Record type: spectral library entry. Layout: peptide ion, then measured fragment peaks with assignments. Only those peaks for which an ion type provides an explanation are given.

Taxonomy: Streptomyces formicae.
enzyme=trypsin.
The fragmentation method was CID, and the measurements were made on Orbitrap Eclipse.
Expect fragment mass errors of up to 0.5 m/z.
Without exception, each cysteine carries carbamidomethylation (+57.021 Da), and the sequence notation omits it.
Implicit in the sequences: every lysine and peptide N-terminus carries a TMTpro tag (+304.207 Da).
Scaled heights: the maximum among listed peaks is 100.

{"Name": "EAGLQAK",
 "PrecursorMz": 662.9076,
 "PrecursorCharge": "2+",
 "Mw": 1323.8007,
 "mz_values": [406.3, 434.2, 451.3, 505.3, 522.4, 523.2, 562.3, 633.4, 650.4, 651.3, 653.9, 675.4, 763.5, 803.4, 804.6, 820.5, 874.5, 891.5, 892.5],
 "intensity_values": [13, 72, 47, 35, 61, 7, 30, 15, 57, 17, 82, 43, 16, 59, 9, 45, 51, 100, 20],
 "assignment": ["a1", "b1", "y1", "b2", "y2", "y2 iso1", "b3", "y3-NH3", "y3", "y3 iso1", "parent-H2O++", "b4", "y4", "b5", "b5 iso1", "y5", "b6", "y6", "y6 iso1"]}
Confidence in the match: almost certain, 99%